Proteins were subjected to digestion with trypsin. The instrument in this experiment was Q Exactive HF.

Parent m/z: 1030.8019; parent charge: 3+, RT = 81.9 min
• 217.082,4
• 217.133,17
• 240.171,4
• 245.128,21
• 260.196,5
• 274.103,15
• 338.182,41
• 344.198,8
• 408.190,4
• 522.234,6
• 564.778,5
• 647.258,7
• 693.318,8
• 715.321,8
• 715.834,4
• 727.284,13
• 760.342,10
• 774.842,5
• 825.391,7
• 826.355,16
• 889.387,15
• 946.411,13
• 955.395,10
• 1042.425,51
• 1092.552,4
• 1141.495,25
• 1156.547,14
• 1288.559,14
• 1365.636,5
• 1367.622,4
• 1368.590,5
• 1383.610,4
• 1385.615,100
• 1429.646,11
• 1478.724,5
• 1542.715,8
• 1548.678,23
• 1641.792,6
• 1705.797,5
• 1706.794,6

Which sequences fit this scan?
  TM(ox)HGGFLEGPISEGIYPFVSEVNC(cam)DYR, secure, 99%

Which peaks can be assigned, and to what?
y2 = 338.182 | y5 = 727.284 | y6 = 826.355 | y7 = 955.395 | y8 = 1042.425 | y9 = 1141.495 | y10 = 1288.559 | y11 = 1385.615 | y11 2+ = 693.318 | y12 = 1548.678 | y12 2+ = 774.842 | b6 = 647.258 | b7 = 760.342 | b8 = 889.387 | b9 = 946.411 | b10 2+ = 522.234 | b11 = 1156.547 | b14 = 1429.646 | b14 2+ = 715.321 | b15 = 1542.715 | b16 = 1705.797 | y11-NH3 = 1368.590 | b8-CH4SO = 825.391 | b11-CH4SO = 1092.552 | b14-CH4SO = 1365.636 | b15-CH4SO = 1478.724 | b16-CH4SO = 1641.792 | internal SE = 217.082 | internal PF-CO = 217.133 | internal PF = 245.128 | internal SEG = 274.103 | internal PFV = 344.198 | internal YPF = 408.190 | b16 iso1 = 1706.794

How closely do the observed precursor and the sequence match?
The deviation from the calculated m/z of 1030.8039 is -2.0 ppm.